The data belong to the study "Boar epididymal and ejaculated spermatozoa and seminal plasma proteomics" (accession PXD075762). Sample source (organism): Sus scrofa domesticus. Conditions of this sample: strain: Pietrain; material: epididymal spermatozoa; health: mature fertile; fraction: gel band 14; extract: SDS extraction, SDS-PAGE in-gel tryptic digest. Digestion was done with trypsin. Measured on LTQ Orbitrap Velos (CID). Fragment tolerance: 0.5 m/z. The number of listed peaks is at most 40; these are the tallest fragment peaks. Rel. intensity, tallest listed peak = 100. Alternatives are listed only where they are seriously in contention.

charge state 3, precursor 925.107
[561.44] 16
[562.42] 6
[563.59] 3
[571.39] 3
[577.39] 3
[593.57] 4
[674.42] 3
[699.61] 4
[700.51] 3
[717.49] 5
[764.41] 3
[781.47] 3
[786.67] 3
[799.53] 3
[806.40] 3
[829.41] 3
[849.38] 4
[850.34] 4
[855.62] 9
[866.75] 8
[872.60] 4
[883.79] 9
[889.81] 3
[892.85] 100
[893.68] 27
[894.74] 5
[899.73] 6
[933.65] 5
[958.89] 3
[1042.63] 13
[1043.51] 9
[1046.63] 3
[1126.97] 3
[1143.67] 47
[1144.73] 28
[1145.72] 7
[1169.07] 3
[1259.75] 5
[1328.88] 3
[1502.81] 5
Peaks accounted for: 674.42 -> b5+, 699.61 -> y6-H2O+, 717.49 -> y6+, 786.67 -> y14++, 855.62 -> b15-H2O++, 866.75 -> y15++, 933.65 -> y8+, 1042.63 -> b9+, 1043.51 -> b9+ 13C, 1046.63 -> y9+, 1143.67 -> y10+, 1144.73 -> y10+ 13C, 1259.75 -> b11+, 1328.88 -> y12+, 1502.81 -> b13+
Peptide candidates:
* VEEC(cam)RGPVDC(cam)GWGKPISENLESVR: 0.90
Modifications: carbamidomethylation on C4 and carbamidomethylation on C10 | Chemical formula: C116H185N35O40S2 | Monoisotopic mass: 2772.2959 Da | Bonds covered: 10 of 23 | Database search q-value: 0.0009 | Protein: Sperm acrosome membrane-associated protein 1 (SPACA1, D5K8A9) | Taxon: Sus scrofa | Neutral mass: 2772.299 Da